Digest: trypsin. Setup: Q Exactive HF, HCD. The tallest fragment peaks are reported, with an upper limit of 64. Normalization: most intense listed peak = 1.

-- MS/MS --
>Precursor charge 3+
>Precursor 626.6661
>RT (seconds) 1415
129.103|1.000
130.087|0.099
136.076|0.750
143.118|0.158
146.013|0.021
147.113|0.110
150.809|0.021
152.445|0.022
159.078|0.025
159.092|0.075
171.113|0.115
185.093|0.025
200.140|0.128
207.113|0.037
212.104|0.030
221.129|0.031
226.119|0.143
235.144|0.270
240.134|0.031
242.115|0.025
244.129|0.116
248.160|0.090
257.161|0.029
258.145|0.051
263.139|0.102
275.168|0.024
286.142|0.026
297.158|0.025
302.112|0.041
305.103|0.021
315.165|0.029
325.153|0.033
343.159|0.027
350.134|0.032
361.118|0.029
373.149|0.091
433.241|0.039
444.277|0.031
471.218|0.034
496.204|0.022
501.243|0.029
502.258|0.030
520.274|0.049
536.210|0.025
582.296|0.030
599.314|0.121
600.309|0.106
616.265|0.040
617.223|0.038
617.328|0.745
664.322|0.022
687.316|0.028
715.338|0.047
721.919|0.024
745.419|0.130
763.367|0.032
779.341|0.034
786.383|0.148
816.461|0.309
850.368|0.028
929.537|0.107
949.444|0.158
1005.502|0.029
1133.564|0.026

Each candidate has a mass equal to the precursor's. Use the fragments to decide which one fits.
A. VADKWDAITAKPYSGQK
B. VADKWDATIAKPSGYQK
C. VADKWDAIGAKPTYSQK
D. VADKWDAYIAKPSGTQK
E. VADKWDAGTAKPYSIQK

Choice D (VADKWDAYIAKPSGTQK). b and y ions with a match: 8 for A, 8 for B, 8 for C, 15 for D and 7 for E.

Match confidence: near certain, 99%
Ions assigned:
mz,ion
147.113,y1
275.168,y2
433.241,y4
520.274,y5
617.328,y6
745.419,y7
816.461,y8
929.537,y9
171.113,b2
286.142,b3
600.309,b5
715.338,b6
786.383,b7
949.444,b8
1133.564,b10
129.103,y1-H2O
130.087,y1-NH3
257.161,y2-H2O
502.258,y5-H2O
599.314,y6-H2O
582.296,b5-H2O
143.118,a2
258.145,a3
159.078,GT internal
185.093,PS internal
200.140,AK internal
242.115,PSG internal
244.129,DK internal
302.112,WD internal
315.165,ADK internal
343.159,PSGT internal
350.134,DAY internal
373.149,WDA internal
471.218,PSGTQ internal
501.243,ADKW internal
136.076,immonium Y
159.092,immonium W